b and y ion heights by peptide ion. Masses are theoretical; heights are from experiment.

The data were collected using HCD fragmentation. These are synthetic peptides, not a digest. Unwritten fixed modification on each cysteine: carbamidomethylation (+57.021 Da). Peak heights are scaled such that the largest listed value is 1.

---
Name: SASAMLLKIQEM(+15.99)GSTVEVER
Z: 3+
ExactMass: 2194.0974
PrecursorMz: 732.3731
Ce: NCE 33
mzs: [159.076,175.119,246.108,304.162,317.146,532.273,631.341,732.389,761.383,817.925,819.421,874.467,876.442,1023.478,1152.520,1280.579]
intensities: [0.129,0.110,0.066,0.022,0.020,0.074,0.072,1.000,0.124,0.053,0.058,0.093,0.129,0.024,0.045,0.025]
assignment: ["b2","y1","b3","y2","b4","y4","y5","y6","y13 2+","y14 2+","y7","y15 2+","y8","y9","y10","y11"]

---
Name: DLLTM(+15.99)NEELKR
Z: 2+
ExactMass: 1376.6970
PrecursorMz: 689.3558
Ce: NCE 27
mzs: [175.119,229.118,303.214,342.202,416.298,443.250,468.234,518.758,545.341,575.300,631.842,674.383,788.426,833.371,935.461,962.414,1036.509,1075.498,1149.593]
intensities: [0.207,0.714,0.096,0.254,0.120,0.128,0.113,0.742,0.111,1.000,0.272,0.086,0.326,0.044,0.335,0.031,0.793,0.024,0.184]
assignment: ["y1","b2","y2","b3","y3","b4","y7 2+","y8 2+","y4","y9 2+","y10 2+","y5","y6","b7","y7","b8","y8","b9","y9"]

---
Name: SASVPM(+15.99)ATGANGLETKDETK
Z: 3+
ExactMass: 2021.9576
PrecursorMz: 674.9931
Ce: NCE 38
mzs: [147.113,159.076,246.108,248.160,345.177,361.190,377.203,482.253,492.230,510.764,589.265,620.325,631.815,682.339,717.857,721.373,839.901,850.415,888.409,963.499,1020.521,1134.564,1205.601,1262.622,1363.670,1434.707]
intensities: [0.272,0.899,1.000,0.480,0.065,0.035,0.204,0.064,0.353,0.053,0.063,0.215,0.051,0.078,0.105,0.443,0.149,0.356,0.054,0.096,0.300,0.149,0.072,0.181,0.131,0.175]
assignment: ["y1","b2","b3","y2","b4","y6 2+","y3","y8 2+","y4","y9 2+","b6","y5","y12 2+","y13 2+","y14 2+","y6","y16 2+","y7","b18 2+","y8","y9","y10","y11","y12","y13","y14"]

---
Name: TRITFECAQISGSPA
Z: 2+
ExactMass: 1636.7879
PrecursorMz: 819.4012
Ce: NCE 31
mzs: [187.108,258.156,274.140,331.161,371.240,418.193,454.718,472.288,490.237,531.277,554.266,610.808,619.356,659.336,682.835,726.351,748.399,908.429,979.467,1107.525,1220.609,1307.641,1364.663,1451.695]
intensities: [1.000,0.016,0.083,0.013,0.012,0.025,0.018,0.026,0.031,0.021,0.081,0.042,0.031,0.012,0.014,0.010,0.075,0.052,0.061,0.208,0.147,0.070,0.058,0.352]
assignment: ["y2","b2","y3","y4","b3","y5","b7 2+","b4","b8 2+","y6","b9 2+","b10 2+","b5","y7","b12 2+","b13 2+","b6","b7","b8","b9","b10","b11","b12","b13"]